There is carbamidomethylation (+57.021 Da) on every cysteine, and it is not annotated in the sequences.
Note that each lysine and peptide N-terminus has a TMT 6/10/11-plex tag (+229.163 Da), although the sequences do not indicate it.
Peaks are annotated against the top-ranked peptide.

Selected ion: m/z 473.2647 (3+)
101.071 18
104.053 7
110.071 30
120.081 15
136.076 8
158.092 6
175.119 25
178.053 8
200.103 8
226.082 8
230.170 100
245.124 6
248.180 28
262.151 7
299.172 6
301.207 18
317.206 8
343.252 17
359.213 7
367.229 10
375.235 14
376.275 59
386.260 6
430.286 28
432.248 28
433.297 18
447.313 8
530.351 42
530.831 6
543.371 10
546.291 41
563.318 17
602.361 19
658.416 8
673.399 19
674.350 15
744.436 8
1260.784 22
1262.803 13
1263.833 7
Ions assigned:
Imm-Q	101.071
Imm-M	104.053
y1-NH3	158.092
y1	175.119
tag ion	230.170
y2-NH3	245.124
y2	262.151
int(AQV)	299.172
b1	301.207
y3	375.235
b2	432.248
b3	546.291
y5	602.361
y6	673.399
b4	674.350
y7	744.436
Putative peptide: AMNQAAQVLSR (confidence 99%)
Molecular formula: C56[13C]4H105N18[15N]O18S
Precursor mass error: +0.9 ppm
Explained intensity: 46%
Bond coverage: 9 of 10
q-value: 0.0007
Organism: Homo sapiens
Precursor neutral mass: 1416.772 Da
Order not fixed by the main ion series: Q7-V8

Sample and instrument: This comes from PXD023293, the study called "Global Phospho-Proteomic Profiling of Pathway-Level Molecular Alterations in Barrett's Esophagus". Species: Homo sapiens. The sample: material: esophageal biopsy; multiplexed: Barrett's esophagus, paired adjacent normal and non-Barrett's control biopsies. The digesting enzyme was trypsin. The spectra were recorded on Q Exactive HF-X. Fragments with a clear isotope pattern were recalculated as singly charged ions.